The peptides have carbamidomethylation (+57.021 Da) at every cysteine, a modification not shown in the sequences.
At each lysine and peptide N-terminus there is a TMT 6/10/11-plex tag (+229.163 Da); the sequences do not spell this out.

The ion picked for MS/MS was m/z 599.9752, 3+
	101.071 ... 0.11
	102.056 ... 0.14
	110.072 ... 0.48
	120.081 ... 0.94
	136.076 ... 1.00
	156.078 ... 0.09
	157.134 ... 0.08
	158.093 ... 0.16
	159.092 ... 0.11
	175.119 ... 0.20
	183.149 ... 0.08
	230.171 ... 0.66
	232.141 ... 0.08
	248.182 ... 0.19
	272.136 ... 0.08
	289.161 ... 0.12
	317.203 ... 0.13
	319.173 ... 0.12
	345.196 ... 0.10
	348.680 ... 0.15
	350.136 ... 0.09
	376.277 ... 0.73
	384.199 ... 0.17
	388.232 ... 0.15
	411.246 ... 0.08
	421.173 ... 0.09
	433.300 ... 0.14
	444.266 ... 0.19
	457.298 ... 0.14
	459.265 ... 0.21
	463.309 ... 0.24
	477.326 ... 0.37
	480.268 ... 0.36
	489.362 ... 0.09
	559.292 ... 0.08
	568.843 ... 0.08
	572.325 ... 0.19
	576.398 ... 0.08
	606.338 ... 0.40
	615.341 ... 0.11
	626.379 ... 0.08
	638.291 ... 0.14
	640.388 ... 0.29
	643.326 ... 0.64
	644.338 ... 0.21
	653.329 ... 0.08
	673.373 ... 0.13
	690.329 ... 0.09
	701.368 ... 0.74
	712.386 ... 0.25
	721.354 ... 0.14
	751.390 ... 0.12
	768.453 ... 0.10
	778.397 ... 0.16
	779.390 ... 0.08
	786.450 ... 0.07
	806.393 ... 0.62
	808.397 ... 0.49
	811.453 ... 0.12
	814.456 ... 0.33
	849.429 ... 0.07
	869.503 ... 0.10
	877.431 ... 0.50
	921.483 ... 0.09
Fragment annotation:
mz,ion
175.12,y1
232.14,y2
289.16,y3
388.23,y4
459.27,y5
606.34,y6
808.40,y8
921.48,y9
317.20,b1
480.27,b2
643.33,b3
806.39,b4
877.43,b5
158.09,y1-NH3
272.14,y3-NH3
615.34,a3
778.40,a4
350.14,int. SDF
421.17,int. SDFA
120.08,imm. F
136.08,imm. Y
230.17,tag ion
Interpretation: SYYYAISDFAVGGR (confidence 99%)
PTMs: only the fixed ones; Calculated mass: 1796.8936 Da; Mass error: +5.6 ppm; Share of listed intensity explained: 50%; Bonds covered: 12 of 13; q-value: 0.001; Protein match: Laminin subunit gamma-1 (LAMC1, P11047); Order not shown by the fragments: S7-D8

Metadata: Organism(s): Homo sapiens. Experimental condition: run type: fraction series; material: synovial tissue; mixed groups: rheumatoid arthritis pools and osteoarthritis pools; extract: high pH reversed-phase peptide fraction. Proteins were subjected to digestion with trypsin. Spectra were recorded on Q Exactive using HCD fragmentation.